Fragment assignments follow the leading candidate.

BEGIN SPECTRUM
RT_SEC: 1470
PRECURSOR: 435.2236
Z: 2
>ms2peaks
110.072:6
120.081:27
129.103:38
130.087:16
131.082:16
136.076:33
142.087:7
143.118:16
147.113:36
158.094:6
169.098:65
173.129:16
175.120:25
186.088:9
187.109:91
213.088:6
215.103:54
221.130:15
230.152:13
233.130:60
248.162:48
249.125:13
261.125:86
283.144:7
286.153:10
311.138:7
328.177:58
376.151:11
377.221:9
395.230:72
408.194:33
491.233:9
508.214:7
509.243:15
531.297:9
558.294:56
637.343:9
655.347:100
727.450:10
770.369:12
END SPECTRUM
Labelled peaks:
- y1, 147.113
- y2, 248.162
- y3, 395.230
- y4, 558.294
- y5, 655.347
- y5²⁺, 328.177
- y6, 770.369
- b2, 215.103
- y1-H2O, 129.103
- y1-NH3, 130.087
- y2-H2O, 230.152
- y3-H2O, 377.221
- y5-H2O, 637.343
- a2, 187.109
- int DP, 213.088
- int FT-CO, 221.130
- int PY-CO, 233.130
- int FT, 249.125
- int PY, 261.125
- int YF-CO, 283.144
- int YF, 311.138
- int DPY, 376.151
- int PYF, 408.194
- int PYFT, 509.243
- imm(F), 120.081
- imm(Y), 136.076
Best match: VDPYFTK
How sure: 0.99
Also possible: -
PTMs: none; Formula: C42H60N8O12; Precursor error: -0.5 ppm; Backbone bonds with an ion: 6 of 6; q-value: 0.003; Measured neutral mass: 868.433 Da; Order not fixed by the main ion series: none

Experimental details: Proteolytic enzyme: trypsin. Peptide fragmentation: HCD.